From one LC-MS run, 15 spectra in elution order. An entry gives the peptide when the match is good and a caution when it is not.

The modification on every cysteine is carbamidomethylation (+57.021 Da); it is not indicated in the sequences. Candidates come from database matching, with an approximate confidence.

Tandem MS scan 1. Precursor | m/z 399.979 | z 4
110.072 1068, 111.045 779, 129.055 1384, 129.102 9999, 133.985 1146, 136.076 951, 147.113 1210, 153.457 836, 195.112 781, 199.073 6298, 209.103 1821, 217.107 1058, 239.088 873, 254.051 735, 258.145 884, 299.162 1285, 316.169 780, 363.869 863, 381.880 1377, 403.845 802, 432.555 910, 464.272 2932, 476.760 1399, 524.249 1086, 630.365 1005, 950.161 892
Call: no reliable match

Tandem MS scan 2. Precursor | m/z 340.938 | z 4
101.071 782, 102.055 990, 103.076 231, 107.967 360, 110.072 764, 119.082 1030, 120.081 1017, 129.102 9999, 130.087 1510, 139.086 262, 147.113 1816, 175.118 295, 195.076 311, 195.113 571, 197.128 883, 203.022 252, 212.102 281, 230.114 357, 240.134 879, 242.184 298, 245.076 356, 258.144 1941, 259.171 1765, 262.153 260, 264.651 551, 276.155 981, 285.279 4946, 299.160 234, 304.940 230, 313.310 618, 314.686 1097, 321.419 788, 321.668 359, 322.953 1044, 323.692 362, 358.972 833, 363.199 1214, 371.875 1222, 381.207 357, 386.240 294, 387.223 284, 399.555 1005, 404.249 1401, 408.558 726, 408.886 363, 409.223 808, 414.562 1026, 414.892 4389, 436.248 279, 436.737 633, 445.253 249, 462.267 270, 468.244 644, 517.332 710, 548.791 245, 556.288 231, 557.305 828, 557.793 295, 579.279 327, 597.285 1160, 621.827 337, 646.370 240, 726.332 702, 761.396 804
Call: KEKEILESQEK - 0.55
Peaks accounted for: 147.113 -> y1; 276.155 -> y2; 258.144 -> b2; 386.240 -> b3; 314.686 -> b5++; 129.102 -> y1-H2O; 130.087 -> y1-NH3; 240.134 -> b2-H2O; 101.071 -> Imm-Q; 102.055 -> Imm-E

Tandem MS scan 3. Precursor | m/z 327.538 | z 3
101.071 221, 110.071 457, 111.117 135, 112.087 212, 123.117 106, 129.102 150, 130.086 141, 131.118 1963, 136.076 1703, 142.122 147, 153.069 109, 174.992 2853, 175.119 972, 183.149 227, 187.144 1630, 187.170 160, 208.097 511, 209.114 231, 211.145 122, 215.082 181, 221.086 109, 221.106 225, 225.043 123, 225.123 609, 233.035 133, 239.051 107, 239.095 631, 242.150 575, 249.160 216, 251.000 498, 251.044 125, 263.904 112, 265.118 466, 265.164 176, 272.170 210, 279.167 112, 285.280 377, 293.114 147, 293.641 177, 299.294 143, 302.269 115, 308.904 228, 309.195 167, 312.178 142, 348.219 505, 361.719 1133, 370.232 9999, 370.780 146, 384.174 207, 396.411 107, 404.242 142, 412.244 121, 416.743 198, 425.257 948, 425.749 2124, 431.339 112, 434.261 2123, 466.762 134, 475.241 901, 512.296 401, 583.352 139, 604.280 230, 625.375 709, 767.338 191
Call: IQPLRTPR - 0.80
Peaks accounted for: 175.119 -> y1; 272.170 -> y2; 265.164 -> y4++; 370.232 -> y6++; 434.261 -> y7++; 242.150 -> b2; 512.296 -> y4-NH3; 625.375 -> y5-NH3; 361.719 -> y6-NH3++; 425.257 -> y7-H2O++; 425.749 -> y7-NH3++; 225.123 -> b2-NH3; 183.149 -> int. PL-CO; 211.145 -> int. PL; 101.071 -> Imm-Q; 112.087 -> Imm-R-NH3

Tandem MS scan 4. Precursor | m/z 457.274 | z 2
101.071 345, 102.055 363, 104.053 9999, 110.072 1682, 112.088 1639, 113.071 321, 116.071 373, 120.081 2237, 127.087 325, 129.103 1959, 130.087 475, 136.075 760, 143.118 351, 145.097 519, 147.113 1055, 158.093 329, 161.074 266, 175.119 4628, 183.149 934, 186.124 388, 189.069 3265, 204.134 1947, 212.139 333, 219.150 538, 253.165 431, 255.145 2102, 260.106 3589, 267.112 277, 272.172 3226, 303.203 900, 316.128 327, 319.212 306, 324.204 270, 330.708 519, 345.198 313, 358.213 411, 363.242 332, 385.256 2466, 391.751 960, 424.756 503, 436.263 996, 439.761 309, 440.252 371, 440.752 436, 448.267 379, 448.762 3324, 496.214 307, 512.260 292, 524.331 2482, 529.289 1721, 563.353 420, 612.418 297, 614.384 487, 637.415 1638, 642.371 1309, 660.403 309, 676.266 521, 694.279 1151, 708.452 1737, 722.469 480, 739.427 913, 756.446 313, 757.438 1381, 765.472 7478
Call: MGALRIPR - 0.95
PTMs: none
Calculated mass: 912.5327 Da
Share of listed intensity explained: 68%
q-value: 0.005
Peaks accounted for: 175.119 -> y1; 272.172 -> y2; 385.256 -> y3; 363.242 -> y6++; 391.751 -> y7++; 189.069 -> b2; 260.106 -> b3; 529.289 -> b5; 642.371 -> b6; 739.427 -> b7; 158.093 -> y1-NH3; 255.145 -> y2-NH3; 524.331 -> y4-NH3; 637.415 -> y5-NH3; 319.212 -> y5-NH3++; 708.452 -> y6-NH3; 765.472 -> y7-NH3; 512.260 -> b5-NH3; 161.074 -> a2; 614.384 -> a6; 448.267 -> parent-H2O++; 448.762 -> parent-NH3++; 104.053 -> Imm-M; 112.088 -> Imm-R-NH3

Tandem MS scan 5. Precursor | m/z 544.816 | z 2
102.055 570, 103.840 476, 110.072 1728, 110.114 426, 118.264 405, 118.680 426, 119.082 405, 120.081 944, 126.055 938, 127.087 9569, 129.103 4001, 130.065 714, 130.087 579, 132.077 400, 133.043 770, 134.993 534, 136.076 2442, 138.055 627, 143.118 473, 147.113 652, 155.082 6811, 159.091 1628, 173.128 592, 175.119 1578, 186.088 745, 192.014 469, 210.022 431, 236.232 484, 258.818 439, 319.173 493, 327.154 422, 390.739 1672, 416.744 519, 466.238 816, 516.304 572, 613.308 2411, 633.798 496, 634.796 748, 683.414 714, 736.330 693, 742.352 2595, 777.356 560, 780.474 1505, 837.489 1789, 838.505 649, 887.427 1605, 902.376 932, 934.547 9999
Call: GPPGPPGGVVVR - 0.90
PTMs: none
Calculated mass: 1087.6138 Da
Share of listed intensity explained: 49%
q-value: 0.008
Peaks accounted for: 175.119 -> y1; 683.414 -> y7; 780.474 -> y8; 390.739 -> y8++; 837.489 -> y9; 934.547 -> y10; 516.304 -> y11++; 155.082 -> b2; 127.087 -> a2

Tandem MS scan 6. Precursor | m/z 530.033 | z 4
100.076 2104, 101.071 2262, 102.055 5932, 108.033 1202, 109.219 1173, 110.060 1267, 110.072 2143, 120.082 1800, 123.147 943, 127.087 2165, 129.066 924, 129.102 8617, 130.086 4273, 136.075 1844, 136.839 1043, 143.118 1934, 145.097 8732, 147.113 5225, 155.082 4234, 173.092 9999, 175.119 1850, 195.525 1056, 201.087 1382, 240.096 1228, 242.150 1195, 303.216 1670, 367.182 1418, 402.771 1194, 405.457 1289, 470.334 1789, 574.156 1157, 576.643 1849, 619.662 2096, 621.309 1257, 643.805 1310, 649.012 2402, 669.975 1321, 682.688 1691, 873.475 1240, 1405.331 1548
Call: no confident match

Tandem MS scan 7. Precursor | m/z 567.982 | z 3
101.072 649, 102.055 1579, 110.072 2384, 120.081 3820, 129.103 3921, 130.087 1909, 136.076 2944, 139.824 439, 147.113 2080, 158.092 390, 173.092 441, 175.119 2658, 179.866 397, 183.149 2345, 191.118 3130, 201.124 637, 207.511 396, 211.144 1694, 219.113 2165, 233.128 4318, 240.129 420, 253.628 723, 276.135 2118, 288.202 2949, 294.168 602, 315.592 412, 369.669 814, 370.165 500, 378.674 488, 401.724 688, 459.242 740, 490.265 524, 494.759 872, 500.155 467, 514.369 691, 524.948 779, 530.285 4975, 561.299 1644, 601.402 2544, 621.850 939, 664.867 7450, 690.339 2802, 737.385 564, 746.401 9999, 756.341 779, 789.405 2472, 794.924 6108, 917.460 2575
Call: LPYSVVRNEQVEIR - 0.85
PTMs: none
Calculated mass: 1700.9210 Da
Share of listed intensity explained: 46%
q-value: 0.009
Peaks accounted for: 175.119 -> y1; 288.202 -> y2; 664.867 -> y11++; 746.401 -> y12++; 794.924 -> y13++; 530.285 -> y13+++; 211.144 -> b2; 158.092 -> y1-NH3; 183.149 -> a2; 101.072 -> Imm-Q; 102.055 -> Imm-E; 136.076 -> Imm-Y

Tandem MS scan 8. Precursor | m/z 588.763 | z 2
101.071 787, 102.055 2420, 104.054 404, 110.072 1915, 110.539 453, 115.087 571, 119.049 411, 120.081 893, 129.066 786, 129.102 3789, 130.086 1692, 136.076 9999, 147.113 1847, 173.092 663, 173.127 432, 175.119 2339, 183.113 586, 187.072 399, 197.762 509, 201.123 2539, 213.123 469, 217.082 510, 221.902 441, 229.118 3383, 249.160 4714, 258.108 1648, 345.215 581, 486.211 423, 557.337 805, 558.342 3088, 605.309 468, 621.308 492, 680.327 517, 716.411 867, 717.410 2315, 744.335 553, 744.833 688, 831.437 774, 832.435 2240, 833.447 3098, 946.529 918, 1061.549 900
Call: unidentified

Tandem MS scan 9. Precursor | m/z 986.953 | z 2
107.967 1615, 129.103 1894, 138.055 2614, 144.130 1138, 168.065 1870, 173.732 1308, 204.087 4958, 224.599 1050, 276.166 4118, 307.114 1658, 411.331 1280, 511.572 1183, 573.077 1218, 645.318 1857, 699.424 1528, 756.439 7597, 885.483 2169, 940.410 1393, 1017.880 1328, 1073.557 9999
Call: no reliable match

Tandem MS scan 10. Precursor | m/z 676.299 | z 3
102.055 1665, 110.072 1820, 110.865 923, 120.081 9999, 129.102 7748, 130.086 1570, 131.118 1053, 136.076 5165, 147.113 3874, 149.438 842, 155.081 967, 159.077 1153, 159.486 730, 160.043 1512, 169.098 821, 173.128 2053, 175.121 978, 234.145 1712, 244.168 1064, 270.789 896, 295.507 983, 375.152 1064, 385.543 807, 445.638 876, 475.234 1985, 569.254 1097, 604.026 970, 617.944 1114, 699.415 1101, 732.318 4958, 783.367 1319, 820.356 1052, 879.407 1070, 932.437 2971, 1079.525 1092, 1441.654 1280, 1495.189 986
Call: KSCVPSCFETVYDGYSK - 0.90
PTMs: only the fixed ones
Calculated mass: 2025.8812 Da
Share of listed intensity explained: 60%
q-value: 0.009
Peaks accounted for: 147.113 -> y1; 234.145 -> y2; 569.254 -> y5; 732.318 -> y6; 932.437 -> y8; 475.234 -> b4; 129.102 -> y1-H2O; 130.086 -> y1-NH3; 102.055 -> Imm-E; 120.081 -> Imm-F; 136.076 -> Imm-Y

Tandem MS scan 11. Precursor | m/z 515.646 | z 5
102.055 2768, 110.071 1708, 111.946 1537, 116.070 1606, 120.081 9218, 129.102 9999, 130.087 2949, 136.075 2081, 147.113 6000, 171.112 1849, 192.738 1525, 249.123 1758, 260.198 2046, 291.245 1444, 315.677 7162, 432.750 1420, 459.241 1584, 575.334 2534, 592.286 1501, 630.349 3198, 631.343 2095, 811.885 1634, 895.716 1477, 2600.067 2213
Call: unknown

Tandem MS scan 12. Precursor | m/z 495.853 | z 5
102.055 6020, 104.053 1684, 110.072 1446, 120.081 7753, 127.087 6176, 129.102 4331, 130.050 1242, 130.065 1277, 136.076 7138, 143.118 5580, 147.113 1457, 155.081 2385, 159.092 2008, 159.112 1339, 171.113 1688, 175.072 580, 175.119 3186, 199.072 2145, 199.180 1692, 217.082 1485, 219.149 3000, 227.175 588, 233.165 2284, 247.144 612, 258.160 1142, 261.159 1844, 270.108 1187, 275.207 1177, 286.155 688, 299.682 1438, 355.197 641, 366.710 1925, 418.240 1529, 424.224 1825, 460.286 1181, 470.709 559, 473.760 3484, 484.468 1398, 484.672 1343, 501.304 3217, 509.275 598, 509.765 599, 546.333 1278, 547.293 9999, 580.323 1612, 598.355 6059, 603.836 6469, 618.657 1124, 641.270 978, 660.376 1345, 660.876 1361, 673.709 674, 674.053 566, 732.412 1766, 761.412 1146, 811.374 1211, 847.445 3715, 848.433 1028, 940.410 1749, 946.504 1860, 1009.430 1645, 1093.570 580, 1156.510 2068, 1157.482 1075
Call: AVTHVGMDESEIIFVDWKKDR - 0.99
PTMs: none
Calculated mass: 2474.2264 Da
Share of listed intensity explained: 61%
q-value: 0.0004
Peaks accounted for: 175.119 -> y1; 418.240 -> y3; 546.333 -> y4; 732.412 -> y5; 366.710 -> y5++; 847.445 -> y6; 424.224 -> y6++; 946.504 -> y7; 473.760 -> y7++; 1093.570 -> y8; 547.293 -> y8++; 603.836 -> y9++; 660.376 -> y10++; 171.113 -> b2; 811.374 -> b8; 940.410 -> b9; 470.709 -> b9++; 1156.510 -> b11; 1009.430 -> b10-H2O; 143.118 -> a2; 199.072 -> int. ES-H2O; 199.180 -> int. II-CO; 217.082 -> int. ES; 219.149 -> int. FV-CO; 227.175 -> int. II; 233.165 -> int. IF-CO; 247.144 -> int. FV; 261.159 -> int. IF; 102.055 -> Imm-E; 104.053 -> Imm-M; 110.072 -> Imm-H; 120.081 -> Imm-F; 159.092 -> Imm-W; 660.876 -> y10++ 13C

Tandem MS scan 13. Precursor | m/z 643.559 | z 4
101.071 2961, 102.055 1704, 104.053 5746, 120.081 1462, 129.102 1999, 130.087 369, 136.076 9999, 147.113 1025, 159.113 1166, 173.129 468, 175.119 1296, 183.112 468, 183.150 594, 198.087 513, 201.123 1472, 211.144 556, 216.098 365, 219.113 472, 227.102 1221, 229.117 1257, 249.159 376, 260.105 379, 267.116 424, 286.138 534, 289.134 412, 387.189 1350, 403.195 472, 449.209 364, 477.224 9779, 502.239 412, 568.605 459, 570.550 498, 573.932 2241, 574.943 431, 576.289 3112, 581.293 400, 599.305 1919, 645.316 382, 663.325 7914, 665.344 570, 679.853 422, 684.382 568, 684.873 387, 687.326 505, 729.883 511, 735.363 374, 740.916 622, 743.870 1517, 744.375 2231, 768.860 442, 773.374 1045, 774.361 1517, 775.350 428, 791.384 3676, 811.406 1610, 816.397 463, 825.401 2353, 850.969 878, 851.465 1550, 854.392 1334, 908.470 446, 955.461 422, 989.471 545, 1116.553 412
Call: LPEGTTPEKYLGAEYMQSVGNMR - 0.90
PTMs: none
Calculated mass: 2570.2145 Da
Share of listed intensity explained: 71%
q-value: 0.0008
Peaks accounted for: 175.119 -> y1; 477.224 -> y4; 576.289 -> y5; 663.325 -> y6; 791.384 -> y7; 211.144 -> b2; 599.305 -> b6; 825.401 -> b8; 1116.553 -> b10; 743.870 -> b14++; 289.134 -> y2-NH3; 645.316 -> y6-H2O; 773.374 -> y7-H2O; 774.361 -> y7-NH3; 387.189 -> y7-H2O++; 581.293 -> b6-H2O; 735.363 -> b14-NH3++; 816.397 -> b15-H2O++; 989.471 -> b18-H2O++; 183.150 -> a2; 198.087 -> int. QS-H2O; 216.098 -> int. QS; 227.102 -> int. PE; 260.105 -> int. MQ; 101.071 -> Imm-Q; 102.055 -> Imm-E; 104.053 -> Imm-M; 136.076 -> Imm-Y; 744.375 -> b14++ 13C

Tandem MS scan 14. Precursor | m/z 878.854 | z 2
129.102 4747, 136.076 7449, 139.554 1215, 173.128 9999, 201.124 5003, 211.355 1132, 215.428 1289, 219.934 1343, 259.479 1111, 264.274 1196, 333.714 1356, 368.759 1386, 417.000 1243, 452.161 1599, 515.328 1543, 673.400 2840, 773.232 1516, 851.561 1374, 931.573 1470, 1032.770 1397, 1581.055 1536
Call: unidentified

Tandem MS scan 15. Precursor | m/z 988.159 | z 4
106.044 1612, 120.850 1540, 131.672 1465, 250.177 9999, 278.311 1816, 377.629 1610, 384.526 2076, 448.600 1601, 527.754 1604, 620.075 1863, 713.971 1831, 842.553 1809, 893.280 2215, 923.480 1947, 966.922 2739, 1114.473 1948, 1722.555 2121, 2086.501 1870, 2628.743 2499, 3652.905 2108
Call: no confident match

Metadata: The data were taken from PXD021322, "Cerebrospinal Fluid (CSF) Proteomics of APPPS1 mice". The sample material stems from Mus musculus. 5 µL CSF denatured in urea/thiourea, reduced with DTT, alkylated with IAA, digested with LysC and trypsin, desalted on C18 StageTips; label-free 270 min nanoLC on 50 cm PepMap C18, Q Exactive top-10 DDA, two technical replicates. Experimental condition: material: cerebrospinal fluid; time: adult. The protein sample was treated with trypsin for digestion. Instrument and fragmentation method: Q Exactive, HCD.